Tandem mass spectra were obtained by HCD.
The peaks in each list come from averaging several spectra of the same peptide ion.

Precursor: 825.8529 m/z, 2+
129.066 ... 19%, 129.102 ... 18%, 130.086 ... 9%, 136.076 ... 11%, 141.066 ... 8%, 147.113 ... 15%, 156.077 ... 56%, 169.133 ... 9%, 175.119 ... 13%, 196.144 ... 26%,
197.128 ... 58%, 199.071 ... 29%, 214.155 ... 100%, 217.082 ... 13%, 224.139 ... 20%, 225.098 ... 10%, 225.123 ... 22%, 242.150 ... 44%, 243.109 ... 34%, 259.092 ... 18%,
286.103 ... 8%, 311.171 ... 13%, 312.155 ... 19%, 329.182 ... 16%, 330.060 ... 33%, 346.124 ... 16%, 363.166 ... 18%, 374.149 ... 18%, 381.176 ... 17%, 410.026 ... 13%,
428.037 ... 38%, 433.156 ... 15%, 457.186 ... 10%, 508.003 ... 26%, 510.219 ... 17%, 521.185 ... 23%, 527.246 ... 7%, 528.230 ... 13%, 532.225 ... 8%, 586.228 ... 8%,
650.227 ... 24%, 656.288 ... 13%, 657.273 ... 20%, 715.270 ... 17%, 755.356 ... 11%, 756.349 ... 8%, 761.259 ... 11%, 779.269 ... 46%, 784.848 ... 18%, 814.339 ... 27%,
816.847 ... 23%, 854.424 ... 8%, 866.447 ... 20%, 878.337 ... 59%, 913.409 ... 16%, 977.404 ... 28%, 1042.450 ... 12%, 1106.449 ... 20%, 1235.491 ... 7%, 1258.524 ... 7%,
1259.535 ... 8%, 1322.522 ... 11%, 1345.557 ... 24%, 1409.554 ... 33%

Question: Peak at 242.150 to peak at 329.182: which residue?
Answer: The gap comes to 87.032. The residue that fits is serine (S), residue mass 87.032.

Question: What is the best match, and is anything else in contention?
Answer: QLSSEEVVEEM(+15.99)MSH
Reliability: 0.95

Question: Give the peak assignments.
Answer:
156.077 → y1
199.071 → internal-SE-H2O
214.155 → a2
217.082 → internal-SE
224.139 → b2-H2O
225.098 → y2-H2O
225.123 → b2-NH3
242.150 → b2
243.109 → y2
259.092 → internal-EE
311.171 → b3-H2O
312.155 → b3-NH3
329.182 → b3
346.124 → internal-SEE
374.149 → y3
433.156 → internal-SSEE
457.186 → y4-CH4SO
521.185 → y4
527.246 → b5-H2O
528.230 → b5-NH3
586.228 → y5-CH4SO
650.227 → y5
656.288 → b6-H2O
657.273 → b6-NH3
715.270 → y6-CH4SO
755.356 → b7-H2O
756.349 → b7-H2O 13C
761.259 → y6-H2O
779.269 → y6
814.339 → y7-CH4SO
816.847 → prec-H2O(2+)
854.424 → b8-H2O
878.337 → y7
913.409 → y8-CH4SO
977.404 → y8
1042.450 → y9-CH4SO
1106.449 → y9
1235.491 → y10
1258.524 → y11-CH4SO
1259.535 → b11-H2O
1322.522 → y11
1345.557 → y12-CH4SO
1409.554 → y12

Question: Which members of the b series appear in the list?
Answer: b2 and b3.